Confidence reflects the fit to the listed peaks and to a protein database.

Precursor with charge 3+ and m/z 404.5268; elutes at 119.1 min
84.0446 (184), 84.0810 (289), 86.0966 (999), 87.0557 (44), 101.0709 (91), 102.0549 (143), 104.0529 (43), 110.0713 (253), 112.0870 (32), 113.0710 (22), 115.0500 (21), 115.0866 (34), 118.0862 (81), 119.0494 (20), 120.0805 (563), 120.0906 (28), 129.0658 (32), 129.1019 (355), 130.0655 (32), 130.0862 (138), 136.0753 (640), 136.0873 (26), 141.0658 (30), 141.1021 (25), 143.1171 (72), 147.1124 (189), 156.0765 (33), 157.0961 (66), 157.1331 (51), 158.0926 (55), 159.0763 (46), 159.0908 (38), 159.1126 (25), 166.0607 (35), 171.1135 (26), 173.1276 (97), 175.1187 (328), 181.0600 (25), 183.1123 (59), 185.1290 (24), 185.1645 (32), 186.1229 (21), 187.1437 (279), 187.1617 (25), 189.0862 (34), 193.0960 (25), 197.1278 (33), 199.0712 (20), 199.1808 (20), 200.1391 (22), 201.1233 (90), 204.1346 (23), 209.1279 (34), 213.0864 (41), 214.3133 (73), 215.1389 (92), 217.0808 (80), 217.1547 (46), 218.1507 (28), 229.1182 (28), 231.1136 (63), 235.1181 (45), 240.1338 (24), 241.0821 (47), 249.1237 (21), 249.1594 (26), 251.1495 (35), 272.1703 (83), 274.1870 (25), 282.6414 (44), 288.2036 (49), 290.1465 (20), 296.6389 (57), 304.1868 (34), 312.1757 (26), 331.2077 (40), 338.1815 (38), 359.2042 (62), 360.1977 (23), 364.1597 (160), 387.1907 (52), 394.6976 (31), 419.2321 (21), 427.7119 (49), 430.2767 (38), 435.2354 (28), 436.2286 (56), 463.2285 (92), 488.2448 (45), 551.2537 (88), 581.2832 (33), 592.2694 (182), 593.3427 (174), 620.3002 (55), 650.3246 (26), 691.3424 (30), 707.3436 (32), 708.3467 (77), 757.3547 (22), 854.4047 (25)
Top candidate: IDEPHTDWAK
Match confidence: 70%
Other possibilities: none
Neutral mass: 1210.559 Da
What each peak is: 147.11 y1 +K | 218.15 y2 +A | 620.30 y5 +TDW | 757.35 y6 +H | 854.40 y7 +P | 427.71 y7++ | 229.12 b2 +ID | 592.27 b5 +EPH | 296.64 b5++ | 129.10 y1-H2O | 130.09 y1-NH3 | 200.14 y2-H2O | 201.12 a2 | 364.16 int(EPH) | 84.04 immonium E-H2O | 84.08 immonium K-NH3 | 86.10 immonium L/I | 102.05 immonium E | 110.07 immonium H | 159.09 immonium W

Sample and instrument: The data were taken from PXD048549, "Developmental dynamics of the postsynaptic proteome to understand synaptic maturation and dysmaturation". The study covers Callithrix jacchus and Mus musculus. Postsynaptic density purified by differential and sucrose gradient centrifugation; reduction, carboxymethylation, desalting, trypsin digestion; nano-LC C18 250 min gradient on Q Exactive HF-X, positive mode, top-10 data-dependent acquisition, label-free quantification. Sample conditions: health: normal; time: adult; extract: postsynaptic density fraction. The digest was prepared with trypsin. MS/MS on Q Exactive HF-X, fragmentation by HCD.